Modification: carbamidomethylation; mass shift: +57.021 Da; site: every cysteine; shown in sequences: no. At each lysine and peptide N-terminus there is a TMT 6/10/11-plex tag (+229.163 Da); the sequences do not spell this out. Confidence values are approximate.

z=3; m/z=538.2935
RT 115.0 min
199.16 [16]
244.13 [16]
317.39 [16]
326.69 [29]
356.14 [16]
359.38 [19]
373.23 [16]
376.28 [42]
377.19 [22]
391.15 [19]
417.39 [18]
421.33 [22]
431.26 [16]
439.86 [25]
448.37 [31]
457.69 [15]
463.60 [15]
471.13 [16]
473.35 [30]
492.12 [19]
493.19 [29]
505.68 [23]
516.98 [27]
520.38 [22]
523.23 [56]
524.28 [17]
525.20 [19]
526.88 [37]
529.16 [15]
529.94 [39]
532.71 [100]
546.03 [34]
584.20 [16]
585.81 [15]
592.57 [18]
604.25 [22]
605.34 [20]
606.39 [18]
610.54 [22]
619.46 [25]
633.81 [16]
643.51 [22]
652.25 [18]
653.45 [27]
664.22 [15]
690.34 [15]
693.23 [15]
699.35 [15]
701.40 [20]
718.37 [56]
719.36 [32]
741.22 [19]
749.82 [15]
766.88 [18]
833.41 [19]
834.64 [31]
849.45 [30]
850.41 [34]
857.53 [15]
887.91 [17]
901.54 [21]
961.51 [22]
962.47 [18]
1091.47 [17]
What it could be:
1) FDILDQEM(ox)K [0.99]
Formula: C66[13C]8H119N13[15N]2O22S | Theoretical neutral mass: 1611.8584 Da | Mass error: +0.2 ppm | Explained intensity: 28% | Backbone bonds with an ion: 5 of 8 | Taxon: Homo sapiens | Precursor neutral mass: 1611.859 Da
Peak annotations: 718.37 (b4) | 523.23 (y2) | 376.28 (y1) | 546.03 (b7^2+) | 719.36 (b4 iso1) | 448.37 (y5^2+) | 326.69 (y3^2+) | 619.46 (b8^2+) | 961.51 (b6) | 833.41 (b5) | 391.15 (y4^2+) | 417.39 (b5^2+) | 652.25 (y3) | 524.28 (y2 iso1)

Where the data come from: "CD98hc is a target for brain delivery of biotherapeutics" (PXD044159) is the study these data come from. Organism(s): Homo sapiens. The peptides result from digestion with trypsin. MS2 spectra: CID, acquired on Orbitrap Fusion. MS2 resolution: low (0.5 m/z tolerance).